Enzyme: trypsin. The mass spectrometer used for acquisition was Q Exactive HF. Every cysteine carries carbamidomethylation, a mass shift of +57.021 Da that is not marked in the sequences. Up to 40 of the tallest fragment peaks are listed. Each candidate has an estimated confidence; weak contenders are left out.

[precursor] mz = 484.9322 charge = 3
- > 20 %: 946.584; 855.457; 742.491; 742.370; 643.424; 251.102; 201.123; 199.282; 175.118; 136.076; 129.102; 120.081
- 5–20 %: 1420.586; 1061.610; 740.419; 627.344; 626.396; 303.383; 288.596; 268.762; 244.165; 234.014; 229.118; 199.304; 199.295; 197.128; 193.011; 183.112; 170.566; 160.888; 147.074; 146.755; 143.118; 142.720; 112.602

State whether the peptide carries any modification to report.
No modification to report.

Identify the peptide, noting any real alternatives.
LDYDGFVNLIKR
Estimated confidence: confident

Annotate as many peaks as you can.
136.08: immonium Y, 120.08: immonium F, 742.49: y6, 201.12: a2, 643.42: y5, 946.58: y8, 175.12: y1, 626.40: y5-NH3, 229.12: b2, 1061.61: y9

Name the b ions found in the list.
b2.

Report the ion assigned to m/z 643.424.
The ion y5 gives the peak at m/z 643.424; it corresponds to the last 5 residues (NLIKR), charge 1+.

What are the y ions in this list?
y1, y5, y6, y8 and y9.

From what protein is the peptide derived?
Myosin regulatory light chain, putative (G4LUD9), residues 184 to 195.